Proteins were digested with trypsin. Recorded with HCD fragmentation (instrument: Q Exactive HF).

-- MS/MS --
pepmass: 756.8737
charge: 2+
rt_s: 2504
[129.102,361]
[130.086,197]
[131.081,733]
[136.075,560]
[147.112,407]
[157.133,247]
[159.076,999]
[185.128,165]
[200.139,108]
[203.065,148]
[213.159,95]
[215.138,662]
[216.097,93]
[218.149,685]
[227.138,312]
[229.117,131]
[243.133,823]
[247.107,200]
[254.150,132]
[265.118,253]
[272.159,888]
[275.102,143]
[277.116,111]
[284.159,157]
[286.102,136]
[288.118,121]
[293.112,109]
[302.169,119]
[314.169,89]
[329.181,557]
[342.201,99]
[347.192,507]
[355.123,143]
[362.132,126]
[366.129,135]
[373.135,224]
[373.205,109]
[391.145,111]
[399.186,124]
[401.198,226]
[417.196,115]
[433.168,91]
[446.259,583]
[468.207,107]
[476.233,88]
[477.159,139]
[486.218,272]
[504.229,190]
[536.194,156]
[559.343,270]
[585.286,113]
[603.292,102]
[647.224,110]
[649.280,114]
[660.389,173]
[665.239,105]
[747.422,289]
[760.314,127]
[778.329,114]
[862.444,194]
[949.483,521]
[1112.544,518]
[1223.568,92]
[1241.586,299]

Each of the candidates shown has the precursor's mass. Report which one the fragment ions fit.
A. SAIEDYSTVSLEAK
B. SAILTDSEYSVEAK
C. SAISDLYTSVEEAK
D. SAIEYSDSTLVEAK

D, i.e. SAIEYSDSTLVEAK. Counting the matched b and y ions gives 9 for A, 7 for B, 7 for C and 14 for D.

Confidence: 99%
Fragment ions: y1-H2O at 129.102; y1-NH3 at 130.086; a2 at 131.081; imm. Y at 136.075; y1 at 147.112; internal AI-CO at 157.133; b2 at 159.076; internal AI at 185.128; y2-H2O at 200.139; internal SD at 203.065; internal LV at 213.159; internal TL at 215.138; y2 at 218.149; internal VE at 229.117; internal IE at 243.133; b3-H2O at 254.150; internal EY-CO at 265.118; b3 at 272.159; internal EY-H2O at 275.102; internal STL-H2O at 284.159; internal EY at 293.112; internal STL at 302.169; internal AIE at 314.169; y3-H2O at 329.181; internal LVE at 342.201; y3 at 347.192; internal YSD at 366.129; a4 at 373.205; internal SDST at 391.145; b4 at 401.198; internal DSTL at 417.196; y4 at 446.259; y5 at 559.343; y6 at 660.389; y7 at 747.422; y8 at 862.444; y9 at 949.483; y10 at 1112.544; y11-H2O at 1223.568; y11 at 1241.586